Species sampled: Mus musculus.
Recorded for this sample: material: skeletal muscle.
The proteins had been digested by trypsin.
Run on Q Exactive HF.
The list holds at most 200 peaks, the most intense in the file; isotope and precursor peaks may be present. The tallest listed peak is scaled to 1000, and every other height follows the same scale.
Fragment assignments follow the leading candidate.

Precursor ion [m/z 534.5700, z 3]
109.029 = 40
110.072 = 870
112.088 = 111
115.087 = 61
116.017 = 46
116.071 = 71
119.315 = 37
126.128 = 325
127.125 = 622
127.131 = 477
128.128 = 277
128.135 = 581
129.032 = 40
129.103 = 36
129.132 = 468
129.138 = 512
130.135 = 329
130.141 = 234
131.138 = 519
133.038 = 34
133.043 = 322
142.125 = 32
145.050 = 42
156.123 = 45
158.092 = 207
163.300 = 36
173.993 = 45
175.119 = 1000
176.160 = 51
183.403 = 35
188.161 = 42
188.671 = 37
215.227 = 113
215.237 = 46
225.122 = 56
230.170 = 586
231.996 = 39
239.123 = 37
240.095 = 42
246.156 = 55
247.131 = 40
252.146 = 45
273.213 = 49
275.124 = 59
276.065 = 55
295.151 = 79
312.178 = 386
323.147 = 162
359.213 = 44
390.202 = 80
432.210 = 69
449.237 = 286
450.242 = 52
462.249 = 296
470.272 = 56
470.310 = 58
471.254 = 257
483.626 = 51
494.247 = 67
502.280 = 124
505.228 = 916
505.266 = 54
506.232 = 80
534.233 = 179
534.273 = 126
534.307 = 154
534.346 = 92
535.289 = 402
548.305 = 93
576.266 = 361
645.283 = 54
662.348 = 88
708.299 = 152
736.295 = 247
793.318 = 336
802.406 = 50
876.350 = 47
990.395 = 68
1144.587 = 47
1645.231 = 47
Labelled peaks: y1 at 175.119 | b2 at 505.228 | imm. H at 110.072 | tag reporter at 127.125 | whole tag at 230.170 | tag reporter at 128.135 | tag reporter at 131.138 | tag reporter at 129.138 | tag reporter at 127.131 | tag reporter at 129.132 | y2 at 312.178 | b3 at 576.266 | b5 at 793.318 | tag reporter at 130.135 | tag reporter at 126.128 | imm. C(cam) at 133.043 | y3 at 449.237 | tag reporter at 128.128 | b4 at 736.295 | tag reporter at 130.141 | y1-NH3 at 158.092 | a4 at 708.299 | imm. R-NH3 at 112.088 | y4 at 548.305 | y5 at 662.348 | b2 13C at 506.232 | b1 at 390.202 | y2-NH3 at 295.151 | y3-NH3 at 432.210 | b7-CH4SO at 990.395 | HH internal at 275.124 | y3²⁺ at 225.122 | y3 13C at 450.242 | y7-CH4SO at 802.406 | b6-CH4SO at 876.350 | HH-CO internal at 247.131
What it could be: {"(+229.16)-C(+57.02)DAC(+57.02)GM(+15.99)NVHHR": "confident"}
Theoretical neutral mass: 1600.6860 Da; Explained intensity: 76%; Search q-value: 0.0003; Protein: Protein kinase C theta type (Prkcq, Q02111); Protein positions: 262-272; Organism: Mus musculus; Precursor neutral mass: 1600.688 Da; Stretches of unproven order: none